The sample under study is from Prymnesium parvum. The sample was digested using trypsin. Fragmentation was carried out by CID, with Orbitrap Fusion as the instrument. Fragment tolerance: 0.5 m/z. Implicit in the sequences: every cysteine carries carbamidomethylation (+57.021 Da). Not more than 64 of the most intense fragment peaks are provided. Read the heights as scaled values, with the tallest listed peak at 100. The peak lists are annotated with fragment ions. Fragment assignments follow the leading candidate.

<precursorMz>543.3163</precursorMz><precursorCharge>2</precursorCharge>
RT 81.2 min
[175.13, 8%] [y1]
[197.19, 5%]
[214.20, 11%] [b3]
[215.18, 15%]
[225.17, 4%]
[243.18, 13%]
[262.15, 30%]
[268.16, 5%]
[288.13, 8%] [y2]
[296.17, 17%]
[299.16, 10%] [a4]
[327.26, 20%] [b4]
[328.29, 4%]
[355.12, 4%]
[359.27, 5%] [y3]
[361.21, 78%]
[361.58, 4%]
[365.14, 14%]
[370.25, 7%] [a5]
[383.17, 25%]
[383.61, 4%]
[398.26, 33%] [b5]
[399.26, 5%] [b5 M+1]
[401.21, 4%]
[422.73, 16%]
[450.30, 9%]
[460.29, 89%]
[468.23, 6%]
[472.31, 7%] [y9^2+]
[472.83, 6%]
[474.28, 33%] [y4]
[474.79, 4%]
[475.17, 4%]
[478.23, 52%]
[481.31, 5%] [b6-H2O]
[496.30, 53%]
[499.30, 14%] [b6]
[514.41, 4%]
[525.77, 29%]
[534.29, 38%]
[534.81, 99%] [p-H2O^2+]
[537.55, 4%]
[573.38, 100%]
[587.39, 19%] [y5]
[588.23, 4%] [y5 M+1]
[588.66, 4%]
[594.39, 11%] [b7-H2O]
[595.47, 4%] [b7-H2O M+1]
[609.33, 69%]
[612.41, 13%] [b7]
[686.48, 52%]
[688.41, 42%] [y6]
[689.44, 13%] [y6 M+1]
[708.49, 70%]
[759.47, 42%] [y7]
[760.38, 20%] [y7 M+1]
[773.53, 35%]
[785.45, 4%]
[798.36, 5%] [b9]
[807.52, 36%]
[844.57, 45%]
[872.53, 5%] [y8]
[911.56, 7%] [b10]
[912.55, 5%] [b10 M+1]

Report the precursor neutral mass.
A neutral mass of 1084.618 Da follows from (m/z − 1.00728) × 2.

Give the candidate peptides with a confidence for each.
AAALATLDALR
Confidence: 99%

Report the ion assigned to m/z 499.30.
At m/z 499.30: b6, corresponding to the first 6 residues (AAALAT), charge 1+.